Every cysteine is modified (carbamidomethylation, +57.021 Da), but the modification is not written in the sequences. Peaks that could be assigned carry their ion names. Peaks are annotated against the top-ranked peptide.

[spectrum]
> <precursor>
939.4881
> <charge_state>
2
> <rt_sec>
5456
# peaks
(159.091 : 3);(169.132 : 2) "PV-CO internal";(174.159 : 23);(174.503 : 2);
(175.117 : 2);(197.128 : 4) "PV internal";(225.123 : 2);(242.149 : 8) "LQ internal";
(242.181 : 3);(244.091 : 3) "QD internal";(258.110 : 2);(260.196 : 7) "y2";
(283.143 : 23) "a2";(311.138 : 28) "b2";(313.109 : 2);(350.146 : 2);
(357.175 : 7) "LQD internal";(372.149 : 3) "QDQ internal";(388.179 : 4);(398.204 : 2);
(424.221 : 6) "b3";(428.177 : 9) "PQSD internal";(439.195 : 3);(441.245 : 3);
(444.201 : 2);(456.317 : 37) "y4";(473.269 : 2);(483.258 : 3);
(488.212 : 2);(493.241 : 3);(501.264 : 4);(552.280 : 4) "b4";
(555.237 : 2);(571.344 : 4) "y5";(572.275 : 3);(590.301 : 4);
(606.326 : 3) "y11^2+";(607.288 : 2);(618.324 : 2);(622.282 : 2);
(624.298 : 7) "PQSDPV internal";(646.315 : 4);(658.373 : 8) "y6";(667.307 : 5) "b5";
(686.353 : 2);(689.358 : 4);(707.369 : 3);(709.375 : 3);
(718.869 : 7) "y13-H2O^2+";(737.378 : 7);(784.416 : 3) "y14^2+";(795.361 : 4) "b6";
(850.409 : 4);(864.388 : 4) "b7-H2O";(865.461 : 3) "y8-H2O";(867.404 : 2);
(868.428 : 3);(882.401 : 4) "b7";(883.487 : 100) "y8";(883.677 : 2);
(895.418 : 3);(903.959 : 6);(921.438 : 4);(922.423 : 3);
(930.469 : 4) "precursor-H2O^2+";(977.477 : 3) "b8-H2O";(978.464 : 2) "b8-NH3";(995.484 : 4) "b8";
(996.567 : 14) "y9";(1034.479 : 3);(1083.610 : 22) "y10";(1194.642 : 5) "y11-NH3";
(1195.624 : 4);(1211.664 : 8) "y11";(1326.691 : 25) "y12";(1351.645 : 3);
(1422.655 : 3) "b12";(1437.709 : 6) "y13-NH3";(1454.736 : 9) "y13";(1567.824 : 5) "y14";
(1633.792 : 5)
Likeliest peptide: FYLQDQSLPQSDPVLK (good, 90%)
Calculated monoisotopic mass: 1876.9571 Da; Error: +2.4 ppm; Share of listed intensity explained: 73%; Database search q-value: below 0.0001; Protein: Glyoxalase domain-containing protein 4 (Glod4, G3HTG9); Location: 125-140; Measured neutral mass: 1876.962 Da

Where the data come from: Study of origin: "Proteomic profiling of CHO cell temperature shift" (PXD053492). Taxonomy: Cricetulus griseus. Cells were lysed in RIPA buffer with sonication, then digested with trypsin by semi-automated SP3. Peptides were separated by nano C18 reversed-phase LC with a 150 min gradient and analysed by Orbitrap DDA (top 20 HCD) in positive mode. Recorded for this sample: strain: CHO-K1 (monoclonal antibody producing); material: cells; medium: SFM-II; treatment: temperature shift to 31 °C. Digestion was done with trypsin. Fragment spectra were generated by HCD and measured on Orbitrap Eclipse.